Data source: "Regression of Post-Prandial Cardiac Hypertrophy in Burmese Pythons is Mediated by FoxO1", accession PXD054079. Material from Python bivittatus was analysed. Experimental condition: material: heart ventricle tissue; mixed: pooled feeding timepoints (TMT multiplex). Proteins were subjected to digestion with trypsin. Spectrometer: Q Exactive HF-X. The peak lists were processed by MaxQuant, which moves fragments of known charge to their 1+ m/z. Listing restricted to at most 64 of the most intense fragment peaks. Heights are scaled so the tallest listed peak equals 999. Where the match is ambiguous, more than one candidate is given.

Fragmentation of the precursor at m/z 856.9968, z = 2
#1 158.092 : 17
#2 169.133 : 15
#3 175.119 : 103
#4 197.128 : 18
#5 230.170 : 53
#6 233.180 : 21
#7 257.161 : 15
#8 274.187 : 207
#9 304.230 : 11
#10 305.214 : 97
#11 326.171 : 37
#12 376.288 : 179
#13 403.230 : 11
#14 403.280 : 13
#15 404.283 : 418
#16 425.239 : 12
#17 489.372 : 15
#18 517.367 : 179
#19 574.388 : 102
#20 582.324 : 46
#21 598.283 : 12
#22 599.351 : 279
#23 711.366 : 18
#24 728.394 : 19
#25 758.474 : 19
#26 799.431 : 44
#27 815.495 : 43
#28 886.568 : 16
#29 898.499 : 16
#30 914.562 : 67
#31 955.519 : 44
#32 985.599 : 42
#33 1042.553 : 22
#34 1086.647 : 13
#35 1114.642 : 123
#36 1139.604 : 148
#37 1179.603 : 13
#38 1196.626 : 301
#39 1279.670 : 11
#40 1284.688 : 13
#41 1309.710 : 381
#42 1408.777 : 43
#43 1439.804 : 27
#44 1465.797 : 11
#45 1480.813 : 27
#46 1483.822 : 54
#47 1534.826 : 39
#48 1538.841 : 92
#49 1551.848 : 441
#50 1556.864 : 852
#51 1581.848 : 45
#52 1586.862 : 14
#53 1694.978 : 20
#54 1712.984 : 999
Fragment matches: 175.12 y1, 274.19 y2, 403.23 y3, 599.35 y5, 728.39 y6, 799.43 y7, 898.50 y8, 955.52 y9, 1042.55 y10, 1139.60 y11, 1196.63 y12, 1309.71 y13, 404.28 b1, 517.37 b2, 574.39 b3, 758.47 b5, 815.50 b6, 914.56 b7, 985.60 b8, 1114.64 b9, 1439.80 b12, 158.09 y1-17, 257.16 y2-17, 582.32 y5-17, 711.37 y6-17, 1179.60 y12-17, 376.29 a1, 489.37 a2, 886.57 a7, 1086.65 a9, 1712.98 p, 169.13 int. PV-28, 197.13 int. PV, 326.17 int. EPV, 425.24 int. PVEV, 305.21 intact tag
Peptide call: [TMTpro]-VLGPSGVAEPVEVR
P(correct): 99%
Mods: a TMTpro tag on the N-terminus | Formula: C70[13C]7H130N18[15N]2O23 | Mass error: -0.2 ppm | Backbone bonds with an ion: 12 of 13 | Observed mass: 1711.979 Da | Stretches of unproven order: P10-V11